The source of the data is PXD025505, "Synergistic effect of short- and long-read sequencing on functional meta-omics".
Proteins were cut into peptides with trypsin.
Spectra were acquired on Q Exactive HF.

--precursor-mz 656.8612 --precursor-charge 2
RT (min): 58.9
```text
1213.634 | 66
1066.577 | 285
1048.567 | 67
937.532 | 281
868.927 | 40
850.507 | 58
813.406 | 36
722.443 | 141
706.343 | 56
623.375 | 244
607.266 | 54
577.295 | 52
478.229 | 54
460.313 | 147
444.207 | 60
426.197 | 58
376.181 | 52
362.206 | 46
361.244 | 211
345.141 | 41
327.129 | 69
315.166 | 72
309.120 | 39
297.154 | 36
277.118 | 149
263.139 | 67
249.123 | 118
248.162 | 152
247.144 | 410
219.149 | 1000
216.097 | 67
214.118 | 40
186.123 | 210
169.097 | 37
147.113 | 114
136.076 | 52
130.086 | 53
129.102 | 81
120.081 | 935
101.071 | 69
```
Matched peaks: 147.113: y1, 248.162: y2, 361.244: y3, 460.313: y4, 623.375: y5, 722.443: y6, 850.507: y7, 937.532: y8, 1066.577: y9, 1213.634: y10, 247.144: b2, 129.102: y1-H2O, 130.086: y1-NH3, 1048.567: y9-H2O, 219.149: a2, 216.097: internal SQ, 249.123: internal FE-CO, 263.139: internal VY, 277.118: internal FE, 297.154: internal SQV-H2O, 315.166: internal SQV, 327.129: internal ESQ-H2O, 345.141: internal ESQ, 362.206: internal VYV, 444.207: internal ESQV, 478.229: internal SQVY, 101.071: Imm-Q, 120.081: Imm-F, 136.076: Imm-Y
Possible sequences:
1) VFESQVYVLTK [high, 99%]
Formula: C62H97N13O18
Precursor error: +0.3 ppm
Matched intensity: 88%
Cleavages seen: 10 of 10
Observed mass: 1311.708 Da